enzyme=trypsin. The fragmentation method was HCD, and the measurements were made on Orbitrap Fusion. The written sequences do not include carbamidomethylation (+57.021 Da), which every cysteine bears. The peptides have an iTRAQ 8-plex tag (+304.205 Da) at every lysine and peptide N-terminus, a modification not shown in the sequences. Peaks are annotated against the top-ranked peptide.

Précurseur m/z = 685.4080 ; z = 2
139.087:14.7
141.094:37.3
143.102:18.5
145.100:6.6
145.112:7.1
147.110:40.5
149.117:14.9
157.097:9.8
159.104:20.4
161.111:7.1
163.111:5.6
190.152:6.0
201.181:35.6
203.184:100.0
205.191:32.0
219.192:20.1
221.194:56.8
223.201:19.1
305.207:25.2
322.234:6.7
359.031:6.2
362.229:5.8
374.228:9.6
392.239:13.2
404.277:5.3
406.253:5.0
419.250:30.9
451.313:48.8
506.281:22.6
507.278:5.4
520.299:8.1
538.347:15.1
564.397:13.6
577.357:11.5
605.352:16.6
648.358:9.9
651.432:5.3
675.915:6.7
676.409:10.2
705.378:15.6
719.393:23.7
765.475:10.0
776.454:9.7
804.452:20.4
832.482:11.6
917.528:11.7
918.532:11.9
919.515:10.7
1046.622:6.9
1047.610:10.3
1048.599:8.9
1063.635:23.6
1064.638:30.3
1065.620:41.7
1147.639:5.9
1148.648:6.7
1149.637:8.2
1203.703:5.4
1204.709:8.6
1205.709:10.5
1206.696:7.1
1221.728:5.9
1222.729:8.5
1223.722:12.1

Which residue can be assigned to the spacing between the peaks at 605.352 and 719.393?
gap=114.041; residue=asparagine (N); residue mass=114.043

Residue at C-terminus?
The residue is lysine (K).

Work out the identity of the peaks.
y4-H2O^2 374.228 | b1 392.239 | y1 451.313 | b2 506.281 | y2 538.347 | a3 577.357 | b3 605.352 | y3 651.432 | precursor-H2O^2 676.409 | b4 719.393 | y4 765.475 | b5 832.482 | b6 919.515

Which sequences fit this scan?
SNVNLSK - near certain

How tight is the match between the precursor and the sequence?
Calculated m/z: 685.4166; error: -12.5 ppm.

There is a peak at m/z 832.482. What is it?
m/z 832.482, ion b5, the first 5 residues (SNVNL), charge 1+.